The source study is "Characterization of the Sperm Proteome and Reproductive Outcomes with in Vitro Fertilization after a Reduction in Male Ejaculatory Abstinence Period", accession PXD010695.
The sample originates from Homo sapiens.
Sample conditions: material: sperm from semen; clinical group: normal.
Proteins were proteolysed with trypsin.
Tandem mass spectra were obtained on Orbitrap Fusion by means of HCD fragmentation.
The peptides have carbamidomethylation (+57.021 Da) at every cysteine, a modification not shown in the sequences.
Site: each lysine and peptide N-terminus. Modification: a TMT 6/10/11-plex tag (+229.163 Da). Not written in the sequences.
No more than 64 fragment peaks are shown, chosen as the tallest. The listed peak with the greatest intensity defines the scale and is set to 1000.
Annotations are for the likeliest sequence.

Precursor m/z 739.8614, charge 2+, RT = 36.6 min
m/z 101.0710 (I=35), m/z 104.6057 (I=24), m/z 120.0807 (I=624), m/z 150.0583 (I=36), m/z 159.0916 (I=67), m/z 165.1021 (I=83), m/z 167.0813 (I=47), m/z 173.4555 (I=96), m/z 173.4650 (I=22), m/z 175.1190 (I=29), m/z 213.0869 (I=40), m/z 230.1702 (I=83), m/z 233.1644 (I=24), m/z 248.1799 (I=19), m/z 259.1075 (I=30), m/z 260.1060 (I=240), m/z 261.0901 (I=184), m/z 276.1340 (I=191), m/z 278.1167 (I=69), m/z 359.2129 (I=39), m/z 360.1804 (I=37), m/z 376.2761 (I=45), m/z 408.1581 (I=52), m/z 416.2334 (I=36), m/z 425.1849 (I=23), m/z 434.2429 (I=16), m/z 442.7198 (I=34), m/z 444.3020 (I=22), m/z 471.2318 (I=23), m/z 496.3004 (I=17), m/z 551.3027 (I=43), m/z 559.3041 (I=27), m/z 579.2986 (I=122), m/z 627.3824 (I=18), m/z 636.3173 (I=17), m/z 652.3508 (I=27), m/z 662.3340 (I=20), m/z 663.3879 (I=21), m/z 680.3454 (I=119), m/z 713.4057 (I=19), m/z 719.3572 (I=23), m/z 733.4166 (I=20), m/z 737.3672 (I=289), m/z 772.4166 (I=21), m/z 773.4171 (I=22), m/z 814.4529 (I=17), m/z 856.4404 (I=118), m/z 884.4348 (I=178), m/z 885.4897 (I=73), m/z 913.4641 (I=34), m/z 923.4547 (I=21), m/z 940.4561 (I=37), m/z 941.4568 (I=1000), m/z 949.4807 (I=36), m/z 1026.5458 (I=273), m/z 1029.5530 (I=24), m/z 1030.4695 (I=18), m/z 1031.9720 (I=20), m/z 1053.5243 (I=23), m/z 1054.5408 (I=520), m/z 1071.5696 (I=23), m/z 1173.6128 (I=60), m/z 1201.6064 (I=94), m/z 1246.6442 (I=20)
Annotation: y1 +M (150.06), y2 +Q (278.12), y3 +F (425.18), b1 +E (359.21), b2 +G (416.23), b3 +Y (579.30), b4 +T (680.35), b5 +G (737.37), b6 +F (884.43), b7 +G (941.46), b8 +L (1054.54), b9 +F (1201.61), y2-H2O (260.11), y2-NH3 (261.09), y3-NH3 (408.16), b4-H2O (662.33), b5-H2O (719.36), b7-H2O (923.45), a3 (551.30), a4 (652.35), a6 (856.44), a7 (913.46), a8 (1026.55), a9 (1173.61), FQ internal (276.13), Q immonium (101.07), F immonium (120.08), cleaved tag (230.17)
Potential peptides:
1. EGYTGFGLFQM: very high, 99%
Mods: only the fixed ones
Calculated monoisotopic mass: 1477.7114 Da
Error: -2.2 ppm
Matched intensity: 80%
Bonds covered: 10 of 10
Source protein: Lysozyme-like protein 4 (LYZL4, Q96KX0)
Termini: one end was not made by the enzyme
Order not fixed by the main ion series: none